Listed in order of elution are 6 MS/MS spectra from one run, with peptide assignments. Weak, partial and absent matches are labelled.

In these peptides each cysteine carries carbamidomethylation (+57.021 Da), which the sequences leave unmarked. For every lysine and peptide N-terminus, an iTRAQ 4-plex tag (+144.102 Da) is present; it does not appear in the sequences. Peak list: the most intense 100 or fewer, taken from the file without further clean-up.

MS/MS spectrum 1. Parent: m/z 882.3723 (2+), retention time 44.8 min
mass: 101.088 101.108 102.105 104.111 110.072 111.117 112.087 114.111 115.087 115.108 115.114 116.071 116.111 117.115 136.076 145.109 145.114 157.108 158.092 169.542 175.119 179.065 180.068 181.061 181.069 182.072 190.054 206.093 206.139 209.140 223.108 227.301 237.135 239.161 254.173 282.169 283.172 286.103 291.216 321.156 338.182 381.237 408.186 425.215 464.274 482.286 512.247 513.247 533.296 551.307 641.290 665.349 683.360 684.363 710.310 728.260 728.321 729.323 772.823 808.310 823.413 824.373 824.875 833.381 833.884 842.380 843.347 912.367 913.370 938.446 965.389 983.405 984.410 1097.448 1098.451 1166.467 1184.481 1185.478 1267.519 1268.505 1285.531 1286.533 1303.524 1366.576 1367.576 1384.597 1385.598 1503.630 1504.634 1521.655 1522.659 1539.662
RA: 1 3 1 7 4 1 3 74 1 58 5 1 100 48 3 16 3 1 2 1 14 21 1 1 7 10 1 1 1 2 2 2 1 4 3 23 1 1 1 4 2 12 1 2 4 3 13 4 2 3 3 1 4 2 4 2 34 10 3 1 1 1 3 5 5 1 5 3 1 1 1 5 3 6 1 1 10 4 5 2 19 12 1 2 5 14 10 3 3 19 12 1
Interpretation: HVTSNAS(ph)DSESSYR
Est. probability: 0.99
Modifications: phosphorylation on S7; Precursor mass error: +1.1 ppm; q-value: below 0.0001; Protein: Disks large homolog 1 (Dlg1, Q811D0); Location: 682-695
Identified fragments: 116.11 (reporter ion) | 114.11 (reporter ion) | 115.11 (reporter ion) | 117.12 (reporter ion) | 728.32 (y6) | 282.17 (b1) | 1285.53 (y12-98) | 145.11 (whole tag) | 1384.60 (y13-98) | 175.12 (y1) | 512.25 (y4) | 381.24 (b2) | 1286.53 (y12-98 M+1) | 729.32 (y6 M+1) | 1184.48 (y11-98) | 1385.60 (y13-98 M+1) | 1097.45 (y10-98) | 983.41 (y9-98) | 833.38 (precursor-98^2+) | 843.35 (y7) | 115.11 (reporter ion) | 833.88 (precursor-98^2+ M+1) | 1185.48 (y11-98 M+1) | 710.31 (y6-18) | 110.07 (Imm-H) | 464.27 (b3-18) | 513.25 (y4 M+1) | 321.16 (y2-17) | 683.36 (b5) | 912.37 (y8-98) | 254.17 (a1) | 136.08 (Imm-Y) | 112.09 (Imm-R-17) | 482.29 (b3) | 984.41 (y9-98 M+1) | 641.29 (y5) | 551.31 (b4-18) | 338.18 (y2) | 158.09 (y1-17) | 684.36 (b5 M+1) | 425.22 (y3) | 1098.45 (y10-98 M+1) | 283.17 (b1 M+1) | 938.45 (b8-98) | 823.41 (b7-98) | 665.35 (b5-18) | 913.37 (y8-98 M+1) | 408.19 (y3-17) | 157.11 (y1-18)

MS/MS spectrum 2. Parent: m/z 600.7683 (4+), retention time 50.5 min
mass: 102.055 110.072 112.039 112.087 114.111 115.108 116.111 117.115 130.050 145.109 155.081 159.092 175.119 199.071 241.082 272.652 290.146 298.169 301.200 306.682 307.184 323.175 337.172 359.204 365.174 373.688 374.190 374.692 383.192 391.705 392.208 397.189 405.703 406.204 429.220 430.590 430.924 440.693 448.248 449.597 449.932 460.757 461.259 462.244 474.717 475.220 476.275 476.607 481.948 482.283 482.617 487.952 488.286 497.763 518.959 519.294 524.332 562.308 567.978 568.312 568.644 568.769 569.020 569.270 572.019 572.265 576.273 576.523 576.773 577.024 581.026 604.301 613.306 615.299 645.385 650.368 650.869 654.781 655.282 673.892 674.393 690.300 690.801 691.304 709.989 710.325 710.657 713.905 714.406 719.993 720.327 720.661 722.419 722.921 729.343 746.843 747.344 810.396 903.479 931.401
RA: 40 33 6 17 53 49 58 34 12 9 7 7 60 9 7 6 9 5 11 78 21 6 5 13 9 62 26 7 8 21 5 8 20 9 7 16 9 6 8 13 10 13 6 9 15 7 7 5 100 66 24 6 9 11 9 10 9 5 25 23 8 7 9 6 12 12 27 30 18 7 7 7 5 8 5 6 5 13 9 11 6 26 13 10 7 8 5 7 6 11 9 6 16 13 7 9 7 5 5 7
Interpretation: SS(ph)SREHLASGSESDNWRDR
Est. probability: 0.55
Other contenders: SSS(ph)REHLASGSESDNWRDR [0.35]; S(ph)SSREHLASGSESDNWRDR [0.05]
These differ only in where the modification sits.
Protein: Protein bicaudal C homolog 1 (Bicc1, Q99MQ1); Location: 803-821
Identified fragments, assuming the first: 373.69 (y5^2+) | 175.12 (y1) | 116.11 (reporter ion) | 114.11 (reporter ion) | 115.11 (reporter ion) | 102.06 (Imm-E) | 117.12 (reporter ion) | 110.07 (Imm-H) | 576.52 (precursor-98^4+ M+1) | 576.27 (precursor-98^4+) | 374.19 (y5^2+ M+1) | 690.30 (y12^2+) | 405.70 (b6-98^2+) | 576.77 (precursor-98^4+ M+2) | 112.09 (Imm-R-17) | 474.72 (y7^2+) | 654.78 (y11^2+) | 690.80 (y12^2+ M+1) | 497.76 (b8-98^2+) | 691.30 (y12^2+ M+2) | 290.15 (y2) | 655.28 (y11^2+ M+1) | 365.17 (y5-17^2+) | 145.11 (whole tag) | 746.84 (y13^2+) | 462.24 (b7-98^2+) | 406.20 (b6-98^2+ M+1) | 615.30 (y4-17) | 729.34 (y5-17) | 159.09 (Imm-W) | 475.22 (y7^2+ M+1) | 429.22 (y3-17) | 931.40 (y7-17) | 374.69 (y5^2+ M+2) | 747.34 (y13^2+ M+1) | 577.02 (precursor-98^4+ M+3) | 272.65 (b4-98^2+) | 810.40 (b6-98) | 337.17 (b5-98^2+) | 613.31 (b11-98^2+)

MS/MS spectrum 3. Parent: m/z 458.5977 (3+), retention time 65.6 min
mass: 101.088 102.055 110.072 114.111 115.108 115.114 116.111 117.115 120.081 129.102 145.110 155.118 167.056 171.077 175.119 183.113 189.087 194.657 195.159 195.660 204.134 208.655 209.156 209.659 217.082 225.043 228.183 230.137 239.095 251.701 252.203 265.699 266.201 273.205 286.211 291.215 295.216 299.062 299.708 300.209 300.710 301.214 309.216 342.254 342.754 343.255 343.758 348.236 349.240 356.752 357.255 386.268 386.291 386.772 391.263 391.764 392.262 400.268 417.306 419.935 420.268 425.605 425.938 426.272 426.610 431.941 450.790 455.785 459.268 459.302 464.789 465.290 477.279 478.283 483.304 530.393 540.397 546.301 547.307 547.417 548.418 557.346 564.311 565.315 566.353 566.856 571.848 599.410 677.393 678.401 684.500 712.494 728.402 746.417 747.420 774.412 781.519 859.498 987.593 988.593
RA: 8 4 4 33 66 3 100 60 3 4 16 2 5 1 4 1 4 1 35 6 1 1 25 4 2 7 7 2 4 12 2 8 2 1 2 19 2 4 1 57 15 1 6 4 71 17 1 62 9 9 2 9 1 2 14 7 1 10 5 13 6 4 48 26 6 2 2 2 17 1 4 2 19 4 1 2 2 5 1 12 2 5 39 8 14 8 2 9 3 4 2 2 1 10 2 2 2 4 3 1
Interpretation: KLS(ph)LSEGK
Est. probability: 0.99
Modifications: phosphorylation on S3; Precursor mass error: +1.5 ppm; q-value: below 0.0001; Protein: Cytokine-like nuclear factor N-PAC (Glyr1, Q922P9); Location: 128-135
Identified fragments: 116.11 (reporter ion) | 115.11 (reporter ion) | 348.24 (y2) | 117.12 (reporter ion) | 300.21 (b3-98^2+) | 425.94 (precursor-98^3+) | 564.31 (y4) | 114.11 (reporter ion) | 426.27 (precursor-98^3+ M+1) | 209.16 (b1^2+) | 291.22 (y1) | 477.28 (y3) | 459.27 (y3-18) | 145.11 (whole tag) | 300.71 (b3-98^2+ M+1) | 400.27 (b5-98^2+) | 746.42 (y6-98) | 356.75 (b4-98^2+) | 349.24 (y2 M+1) | 599.41 (b3-98) | 265.70 (b2^2+) | 565.32 (y4 M+1) | 426.61 (precursor-98^3+ M+2) | 546.30 (y4-18) | 417.31 (b1) | 209.66 (b1^2+ M+1) | 102.06 (Imm-E) | 859.50 (y7-98) | 189.09 (internal SE-28) | 464.79 (b6-98^2+) | 478.28 (y3 M+1) | 677.39 (y5) | 115.11 (reporter ion) | 217.08 (internal SE) | 530.39 (b2) | 747.42 (y6-98 M+1) | 266.20 (b2^2+ M+1) | 357.26 (b4-98^2+ M+1) | 712.49 (b4-98) | 230.14 (y3-18^2+) | 465.29 (b6-98^2+ M+1) | 301.21 (b3-98^2+ M+2) | 547.31 (y4-18 M+1) | 273.21 (y1-18)

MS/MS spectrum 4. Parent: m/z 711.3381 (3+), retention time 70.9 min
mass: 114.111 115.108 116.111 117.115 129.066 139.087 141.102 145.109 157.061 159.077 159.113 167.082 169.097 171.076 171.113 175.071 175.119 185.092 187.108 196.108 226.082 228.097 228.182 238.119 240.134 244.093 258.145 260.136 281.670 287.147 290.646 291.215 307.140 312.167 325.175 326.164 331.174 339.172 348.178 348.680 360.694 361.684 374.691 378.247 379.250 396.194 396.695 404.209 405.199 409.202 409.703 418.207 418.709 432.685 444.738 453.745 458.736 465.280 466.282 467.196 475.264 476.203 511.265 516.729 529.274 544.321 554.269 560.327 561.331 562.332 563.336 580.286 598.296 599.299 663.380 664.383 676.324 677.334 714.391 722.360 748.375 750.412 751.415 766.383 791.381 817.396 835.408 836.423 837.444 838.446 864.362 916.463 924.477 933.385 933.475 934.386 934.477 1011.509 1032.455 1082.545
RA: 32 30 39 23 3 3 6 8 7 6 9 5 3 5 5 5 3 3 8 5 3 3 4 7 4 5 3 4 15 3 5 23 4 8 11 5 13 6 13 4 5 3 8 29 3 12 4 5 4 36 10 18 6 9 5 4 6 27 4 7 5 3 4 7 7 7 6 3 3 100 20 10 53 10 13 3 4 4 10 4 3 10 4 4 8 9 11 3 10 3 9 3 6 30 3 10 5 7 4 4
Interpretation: DAPTS(ph)PASVASSSSTPSSK
Est. probability: 0.98
Modifications: phosphorylation on S5; Precursor mass error: -0.0 ppm; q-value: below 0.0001; Protein: Transducin-like enhancer protein 3 (Tle3, Q08122); Location: 282-300
Identified fragments: 562.33 (y4) | 598.30 (b5-98) | 116.11 (reporter ion) | 114.11 (reporter ion) | 115.11 (reporter ion) | 933.39 (b8-18) | 378.25 (y2) | 465.28 (y3) | 291.22 (y1) | 117.12 (reporter ion) | 563.34 (y4 M+1) | 281.67 (y4^2+) | 331.17 (b2) | 663.38 (y5) | 934.39 (b8-18 M+1) | 750.41 (y6) | 599.30 (b5-98 M+1) | 837.44 (y7) | 864.36 (b7) | 159.11 (internal SV-28) | 145.11 (whole tag) | 187.11 (internal SV) | 544.32 (y4-18) | 1011.51 (y9) | 157.06 (internal SS-18) | 529.27 (b4) | 159.08 (internal AS) | 141.10 (internal AP-28) | 924.48 (y8) | 175.07 (internal SS) | 171.11 (internal VA) | 167.08 (internal PS-18) | 466.28 (y3 M+1) | 1082.55 (y10) | 260.14 (b1) | 1032.46 (b9-18) | 511.27 (b4-18) | 766.38 (b7-98) | 751.42 (y6 M+1) | 240.13 (internal ASV-18) | 664.38 (y5 M+1) | 169.10 (internal AP) | 185.09 (internal PS) | 258.15 (internal ASV) | 838.45 (y7 M+1) | 379.25 (y2 M+1)

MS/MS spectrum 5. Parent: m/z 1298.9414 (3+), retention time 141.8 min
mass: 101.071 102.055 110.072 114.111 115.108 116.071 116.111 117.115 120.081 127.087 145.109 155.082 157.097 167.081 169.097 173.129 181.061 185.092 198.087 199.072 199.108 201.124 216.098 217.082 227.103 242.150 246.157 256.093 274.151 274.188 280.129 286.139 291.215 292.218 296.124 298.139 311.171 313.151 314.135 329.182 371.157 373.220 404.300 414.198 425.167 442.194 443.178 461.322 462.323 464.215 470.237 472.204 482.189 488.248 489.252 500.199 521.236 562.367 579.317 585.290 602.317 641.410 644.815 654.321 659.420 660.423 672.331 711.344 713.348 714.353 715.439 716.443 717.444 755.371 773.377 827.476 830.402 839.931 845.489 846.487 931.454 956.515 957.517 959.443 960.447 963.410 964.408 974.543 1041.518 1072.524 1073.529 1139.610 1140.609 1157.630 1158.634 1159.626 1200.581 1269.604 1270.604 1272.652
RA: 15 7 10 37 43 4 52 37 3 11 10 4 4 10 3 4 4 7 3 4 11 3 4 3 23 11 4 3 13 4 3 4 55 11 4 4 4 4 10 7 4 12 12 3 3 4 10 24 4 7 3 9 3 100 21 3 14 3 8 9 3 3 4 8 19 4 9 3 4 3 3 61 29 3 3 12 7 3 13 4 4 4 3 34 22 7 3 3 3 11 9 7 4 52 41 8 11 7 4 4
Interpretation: EVDPSTGELQS(ph)LQMPESEGPSSLDPSQEGPTGLK
Est. probability: 0.40
Other contenders: EVDPSTGELQSLQMPESEGPSS(ph)LDPSQEGPTGLK [0.20]; EVDPSTGELQSLQMPESEGPS(ph)SLDPSQEGPTGLK [0.20]; EVDPSTGELQSLQMPES(ph)EGPSSLDPSQEGPTGLK [0.20]
These differ only in where the modification sits.
Protein: Sequestosome-1 (Sqstm1, Q64337); Location: 347-380
Identified fragments, assuming the first: 488.25 (b3) | 716.44 (y6) | 291.22 (y1) | 1157.63 (y10) | 116.11 (reporter ion) | 115.11 (reporter ion) | 1158.63 (y10 M+1) | 117.12 (reporter ion) | 114.11 (reporter ion) | 959.44 (b8) | 717.44 (y6 M+1) | 461.32 (y3) | 227.10 (internal PE) | 960.45 (b8 M+1) | 489.25 (b3 M+1) | 659.42 (y5) | 101.07 (Imm-Q) | 845.49 (y7) | 274.15 (b1) | 373.22 (b2) | 827.48 (y7-18) | 404.30 (y2) | 199.11 (internal PT) | 292.22 (y1 M+1) | 242.15 (internal LQ) | 127.09 (internal GP-28) | 1072.52 (b9) | 1200.58 (b10) | 314.14 (internal PES) | 167.08 (internal PS-18) | 443.18 (internal PESE) | 145.11 (whole tag) | 585.29 (internal PSTGEL) | 472.20 (internal PSTGE) | 672.33 (b5) | 1073.53 (b9 M+1) | 579.32 (y10^2+) | 654.32 (b5-18) | 830.40 (b7) | 185.09 (internal PS) | 102.06 (Imm-E) | 1269.60 (b11-98) | 1139.61 (y10-18) | 442.19 (internal PSQE) | 371.16 (internal SEGP) | 313.15 (internal PSQ) | 173.13 (internal SL-28) | 660.42 (y5 M+1) | 157.10 (internal PS-28) | 1270.60 (b11-98 M+1) | 216.10 (internal SQ) | 846.49 (y7 M+1) | 296.12 (internal PES-18) | 462.32 (y3 M+1) | 1272.65 (y11) | 246.16 (a1) | 155.08 (internal GP) | 286.14 (internal PST) | 931.45 (a8) | 1140.61 (y10-18 M+1) | 274.19 (y1-17) | 956.52 (y8-17) | 199.07 (internal ES-18) | 217.08 (internal ES) | 470.24 (b3-18) | 641.41 (y5-18) | 755.37 (b6-18) | 957.52 (y8-17 M+1) | 500.20 (internal PESEG) | 198.09 (internal SQ-18) | 773.38 (b6) | 562.37 (y4) | 201.12 (internal SL)

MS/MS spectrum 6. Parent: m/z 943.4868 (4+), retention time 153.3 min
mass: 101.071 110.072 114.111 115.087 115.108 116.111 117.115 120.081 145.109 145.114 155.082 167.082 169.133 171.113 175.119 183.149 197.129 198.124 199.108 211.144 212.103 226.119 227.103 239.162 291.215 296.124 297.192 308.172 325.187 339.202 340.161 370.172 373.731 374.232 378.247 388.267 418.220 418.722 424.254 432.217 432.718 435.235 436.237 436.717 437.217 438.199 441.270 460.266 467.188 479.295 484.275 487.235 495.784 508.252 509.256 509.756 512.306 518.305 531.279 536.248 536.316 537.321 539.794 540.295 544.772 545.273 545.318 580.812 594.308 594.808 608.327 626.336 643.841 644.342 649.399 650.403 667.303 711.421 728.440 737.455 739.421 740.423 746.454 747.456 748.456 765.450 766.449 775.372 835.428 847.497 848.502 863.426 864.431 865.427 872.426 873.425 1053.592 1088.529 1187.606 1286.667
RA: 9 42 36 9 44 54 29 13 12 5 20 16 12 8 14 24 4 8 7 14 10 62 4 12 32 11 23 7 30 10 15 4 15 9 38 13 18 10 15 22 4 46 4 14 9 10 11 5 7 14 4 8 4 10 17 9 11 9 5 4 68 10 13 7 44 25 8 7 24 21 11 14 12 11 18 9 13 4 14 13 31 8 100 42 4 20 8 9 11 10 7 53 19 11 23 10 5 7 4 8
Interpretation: RAS(ph)AGPVPGAVVIAEGLHPSLPS(ph)PTGNSTPLGTSK
Est. probability: 0.50
Other contenders: RAS(ph)AGPVPGAVVIAEGLHPSLPSPTGNS(ph)TPLGTSK [0.25]; RAS(ph)AGPVPGAVVIAEGLHPSLPSPT(ph)GNSTPLGTSK [0.10]; RAS(ph)AGPVPGAVVIAEGLHPS(ph)LPSPTGNSTPLGTSK [0.05]
These differ only in where the modification sits.
Protein: TBC1 domain family member 10B (Tbc1d10b, Q8BHL3); Location: 671-705
Identified fragments, assuming the first: 746.45 (y6) | 536.32 (y4) | 226.12 (internal AGP) | 116.11 (reporter ion) | 863.43 (b7) | 435.24 (internal LHPS) | 115.11 (reporter ion) | 544.77 (b10^2+) | 747.46 (y6 M+1) | 110.07 (Imm-H) | 378.25 (y2) | 114.11 (reporter ion) | 291.22 (y1) | 325.19 (internal AGPV) | 117.12 (reporter ion) | 545.27 (b10^2+ M+1) | 594.31 (b11^2+) | 183.15 (internal LP-28) | 432.22 (b7^2+) | 594.81 (b11^2+ M+1) | 155.08 (internal GP) | 765.45 (b7-98) | 864.43 (b7 M+1) | 649.40 (y5) | 509.26 (b9^2+) | 373.73 (y6^2+) | 424.25 (y7^2+) | 479.30 (y3) | 211.14 (internal LP) | 728.44 (y6-18) | 667.30 (b5) | 643.84 (b12^2+) | 145.11 (whole tag) | 169.13 (internal PV-28) | 644.34 (b12^2+ M+1) | 512.31 (b4-98) | 441.27 (b3-98) | 835.43 (a7) | 865.43 (b7 M+2) | 537.32 (y4 M+1) | 847.50 (y7) | 518.31 (y4-18) | 437.22 (internal EGLH) | 650.40 (y5 M+1) | 374.23 (y6^2+ M+1) | 509.76 (b9^2+ M+1) | 775.37 (y14-18^2+) | 545.32 (b11-98^2+) | 1286.67 (b12) | 766.45 (b7-98 M+1) | 171.11 (internal AV) | 199.11 (internal PT) | 1088.53 (b10) | 848.50 (y7 M+1) | 308.17 (internal GLH) | 1053.59 (b21-98^2+) | 460.27 (b9-98^2+) | 495.78 (b10-98^2+) | 370.17 (internal PTGN) | 436.24 (internal LHPS M+1) | 1187.61 (b11) | 197.13 (internal PV) | 432.72 (b7^2+ M+1) | 748.46 (y6 M+2)

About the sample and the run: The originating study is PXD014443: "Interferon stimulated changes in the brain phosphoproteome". The sample analysed here came from Mus musculus. Proteolysis: trypsin. Measured on Q Exactive.